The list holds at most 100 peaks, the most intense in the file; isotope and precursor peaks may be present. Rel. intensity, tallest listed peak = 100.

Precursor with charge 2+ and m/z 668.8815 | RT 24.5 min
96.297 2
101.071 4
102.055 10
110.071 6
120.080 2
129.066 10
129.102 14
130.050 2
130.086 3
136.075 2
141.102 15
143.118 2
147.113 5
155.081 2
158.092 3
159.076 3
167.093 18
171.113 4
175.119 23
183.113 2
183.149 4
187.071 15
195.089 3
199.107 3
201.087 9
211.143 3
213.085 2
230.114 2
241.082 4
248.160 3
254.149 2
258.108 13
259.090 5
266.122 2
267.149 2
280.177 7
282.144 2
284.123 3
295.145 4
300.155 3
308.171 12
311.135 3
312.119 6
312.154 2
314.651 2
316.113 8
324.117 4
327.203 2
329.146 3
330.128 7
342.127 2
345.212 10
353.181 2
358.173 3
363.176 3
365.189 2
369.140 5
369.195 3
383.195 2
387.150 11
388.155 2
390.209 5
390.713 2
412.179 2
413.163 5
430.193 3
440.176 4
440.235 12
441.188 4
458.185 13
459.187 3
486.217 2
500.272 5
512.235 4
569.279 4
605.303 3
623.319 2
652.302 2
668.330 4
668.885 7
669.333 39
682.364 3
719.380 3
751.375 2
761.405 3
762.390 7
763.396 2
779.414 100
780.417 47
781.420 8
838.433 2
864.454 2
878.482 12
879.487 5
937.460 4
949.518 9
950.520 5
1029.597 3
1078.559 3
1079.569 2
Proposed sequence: (cam)-HLGVEASLKPTK
Match probability: 0.30
Lower-ranked matches: H(cam)LGVEASLKPTK (0.05); none of these (0.65)
Too few site-determining ions to place the modification firmly.
Precursor neutral mass: 1335.748 Da
Annotated peaks (best match): [(102.06, "imm E"), (110.07, "imm H"), (129.10, "y1-H2O"), (130.09, "y1-NH3"), (147.11, "y1"), (167.09, "a1"), (195.09, "b1"), (248.16, "y2"), (280.18, "a2"), (308.17, "b2"), (327.20, "y3-H2O"), (345.21, "y3"), (365.19, "b3"), (668.89, "precursor²⁺"), (751.38, "b7"), (864.45, "b8"), (1029.60, "y10")]

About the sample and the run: Species: Escherichia coli. The sample was digested using trypsin. Fragmentation: HCD; instrument: Q Exactive.